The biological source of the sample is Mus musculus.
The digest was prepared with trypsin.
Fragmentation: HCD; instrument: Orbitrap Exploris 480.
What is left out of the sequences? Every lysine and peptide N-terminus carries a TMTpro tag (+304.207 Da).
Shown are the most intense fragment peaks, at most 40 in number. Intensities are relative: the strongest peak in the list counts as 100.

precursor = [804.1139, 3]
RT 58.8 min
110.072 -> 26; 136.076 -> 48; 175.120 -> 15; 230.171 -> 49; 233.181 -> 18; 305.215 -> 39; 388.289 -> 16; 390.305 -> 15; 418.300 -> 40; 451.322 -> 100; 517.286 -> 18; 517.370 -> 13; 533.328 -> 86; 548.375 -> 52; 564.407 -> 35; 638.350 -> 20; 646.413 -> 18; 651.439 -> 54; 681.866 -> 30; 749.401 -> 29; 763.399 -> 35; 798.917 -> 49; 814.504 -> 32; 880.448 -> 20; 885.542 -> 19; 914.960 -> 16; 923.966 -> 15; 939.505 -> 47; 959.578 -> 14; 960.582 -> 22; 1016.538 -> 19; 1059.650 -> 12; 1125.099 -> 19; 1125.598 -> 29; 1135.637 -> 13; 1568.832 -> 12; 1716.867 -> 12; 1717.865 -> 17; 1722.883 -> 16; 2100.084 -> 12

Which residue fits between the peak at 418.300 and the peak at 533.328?
They sit 115.028 apart, and that matches aspartate (D) (residue mass 115.027).

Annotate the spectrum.
y1	451.322
b2	533.328
y3	651.439
b11++	798.917
Imm-Y	136.076
y13++	939.505
b1	418.300
intact tag	305.215
y2	564.407
b10++	763.399
y4	814.504
b9++	681.866
b8++	638.350
b12++	880.448
y5	885.542
b6-NH3	1016.538
b6++	517.286
b13-H2O++	914.960
b13++	923.966
a1	390.305
y7	1135.637

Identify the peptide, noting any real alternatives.
IDTRNELESYAYSLK 0.99

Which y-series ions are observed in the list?
y1, y2, y3, y4, y5, y7 and y13.

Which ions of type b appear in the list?
b1, b2, b6, b8, b9, b10, b11, b12 and b13.